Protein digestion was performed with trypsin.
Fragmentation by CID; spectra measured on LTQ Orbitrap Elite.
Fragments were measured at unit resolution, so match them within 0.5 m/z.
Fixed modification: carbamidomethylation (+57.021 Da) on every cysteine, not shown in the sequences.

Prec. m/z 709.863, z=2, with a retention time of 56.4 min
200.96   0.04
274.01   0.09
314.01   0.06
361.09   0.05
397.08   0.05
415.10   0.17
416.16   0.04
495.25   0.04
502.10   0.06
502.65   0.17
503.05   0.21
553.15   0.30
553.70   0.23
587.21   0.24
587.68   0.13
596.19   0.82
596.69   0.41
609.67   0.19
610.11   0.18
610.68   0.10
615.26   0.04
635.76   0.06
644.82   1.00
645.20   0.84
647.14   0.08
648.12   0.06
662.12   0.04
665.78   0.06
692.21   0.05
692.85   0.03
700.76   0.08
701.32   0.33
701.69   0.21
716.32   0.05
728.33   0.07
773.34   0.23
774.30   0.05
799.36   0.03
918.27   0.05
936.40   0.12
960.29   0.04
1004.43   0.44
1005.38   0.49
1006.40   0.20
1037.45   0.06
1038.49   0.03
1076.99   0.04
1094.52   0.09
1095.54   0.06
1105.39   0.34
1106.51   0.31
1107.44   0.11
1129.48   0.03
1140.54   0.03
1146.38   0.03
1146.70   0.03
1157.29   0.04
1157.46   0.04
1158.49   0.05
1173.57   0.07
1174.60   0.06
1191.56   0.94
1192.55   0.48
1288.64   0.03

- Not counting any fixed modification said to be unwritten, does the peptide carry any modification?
  Yes. Modification entry: oxidation on M7.

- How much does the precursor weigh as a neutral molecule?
  1417.711 Da, obtained as 2 × (m/z − 1.00728).

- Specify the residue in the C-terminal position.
  K (lysine).

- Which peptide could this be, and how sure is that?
  SLITPEM(+15.99)QAAVDK
Certainty: high

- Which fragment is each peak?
  y(9) = 1004.43, y(10) = 1105.39, y(10)^2 = 553.15, y(5) = 503.05, precursor-17^2 = 701.69, y(11)^2 = 609.67, y(9)^2 = 502.65, b(4) = 415.10, precursor-18^2 = 700.76, b(3) = 314.01, b(4)-18 = 397.08, y(3) = 361.09, b(4)+i = 416.16, b(11) = 1157.29, b(2) = 200.96, b(11)-17 = 1140.54, a(11) = 1129.48

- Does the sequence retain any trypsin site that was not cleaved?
  Count: 0.